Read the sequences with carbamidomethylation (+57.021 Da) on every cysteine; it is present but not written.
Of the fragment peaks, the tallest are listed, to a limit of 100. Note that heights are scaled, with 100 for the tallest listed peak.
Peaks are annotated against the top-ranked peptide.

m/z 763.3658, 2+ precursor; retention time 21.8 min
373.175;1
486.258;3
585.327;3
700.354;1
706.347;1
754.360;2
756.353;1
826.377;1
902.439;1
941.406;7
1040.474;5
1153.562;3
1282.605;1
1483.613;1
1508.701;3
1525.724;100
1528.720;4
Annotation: y7 826.377; y8 941.406; y9 1040.474; y10 1153.562; y11 1282.605; b3 373.175; b4 486.258; b5 585.327; b6 700.354; b8 902.439; precursor-H2O^2 754.360; precursor 1525.724
Putative peptide: N(deam)KELVDAMEANYK (90%)
Elemental formula: C65H104N16O24S | Calculated monoisotopic mass: 1524.7130 Da | Precursor mass error: +2.6 ppm | Explained intensity: 92% | Bonds covered: 6 of 12 | Measured neutral mass: 1524.717 Da | Order taken from the database: N1-K2, A7-M8, E9-K13

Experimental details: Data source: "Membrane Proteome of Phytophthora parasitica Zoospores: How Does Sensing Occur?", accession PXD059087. Species sampled: Phytophthora nicotianae. Sample conditions: material: zoospore flagella membrane fraction; time: zoospore stage; medium: V8 liquid medium, then 2% water agar for 7 days, zoospores released in water; extract: membrane-enriched (Mem-PER), SDS-PAGE gel band in-gel tryptic digest. Cleavage enzyme: trypsin. The mass spectrometer was timsTOF Pro.